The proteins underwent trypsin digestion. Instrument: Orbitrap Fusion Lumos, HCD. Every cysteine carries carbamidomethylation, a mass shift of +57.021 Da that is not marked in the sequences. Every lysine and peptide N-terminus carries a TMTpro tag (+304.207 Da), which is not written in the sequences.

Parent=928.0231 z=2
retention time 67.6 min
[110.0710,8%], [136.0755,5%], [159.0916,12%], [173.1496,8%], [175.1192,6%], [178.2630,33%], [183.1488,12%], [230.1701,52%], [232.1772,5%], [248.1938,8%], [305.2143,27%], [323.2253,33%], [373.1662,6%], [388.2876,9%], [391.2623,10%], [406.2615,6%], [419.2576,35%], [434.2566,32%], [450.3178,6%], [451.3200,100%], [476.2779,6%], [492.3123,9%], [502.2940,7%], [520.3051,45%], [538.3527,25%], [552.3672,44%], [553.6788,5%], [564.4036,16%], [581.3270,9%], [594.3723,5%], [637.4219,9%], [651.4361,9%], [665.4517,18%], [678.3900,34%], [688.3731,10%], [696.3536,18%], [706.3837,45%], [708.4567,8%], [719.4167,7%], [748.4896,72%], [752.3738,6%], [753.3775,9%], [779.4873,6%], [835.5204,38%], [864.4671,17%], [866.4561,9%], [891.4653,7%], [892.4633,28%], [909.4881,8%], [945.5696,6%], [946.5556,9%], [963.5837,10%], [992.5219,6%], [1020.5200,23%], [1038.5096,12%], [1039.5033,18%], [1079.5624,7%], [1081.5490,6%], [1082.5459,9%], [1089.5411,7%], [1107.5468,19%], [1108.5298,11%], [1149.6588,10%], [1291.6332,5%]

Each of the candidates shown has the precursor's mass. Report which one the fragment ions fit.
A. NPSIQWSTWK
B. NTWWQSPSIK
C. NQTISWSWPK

Candidate B. b and y ions matched: 2 for A, 14 for B and 2 for C.

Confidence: 99%
Annotation:
| m/z | ion |
|---|---|
| 451.3200 | y1 |
| 748.4896 | y4 |
| 520.3051 | b2 |
| 706.3837 | b3 |
| 835.5204 | y5 |
| 419.2576 | b1 |
| 678.3900 | a3 |
| 892.4633 | b4 |
| 305.2143 | cleaved tag |
| 1020.5200 | b5 |
| 1107.5468 | b6 |
| 864.4671 | a4 |
| 564.4036 | y2 |
| 159.0916 | imm. W |
| 688.3731 | b3-H2O |
| 1149.6588 | y7 |
| 391.2623 | a1 |
| 963.5837 | y6 |
| 651.4361 | y3 |
| 946.5556 | y6-NH3 |
| 492.3123 | a2 |
| 1089.5411 | b6-H2O |
| 502.2940 | b2-H2O |
| 1079.5624 | a6 |
| 945.5696 | y6-H2O |
| 992.5219 | a5 |
| 373.1662 | internal-WW |
| 1291.6332 | b8 |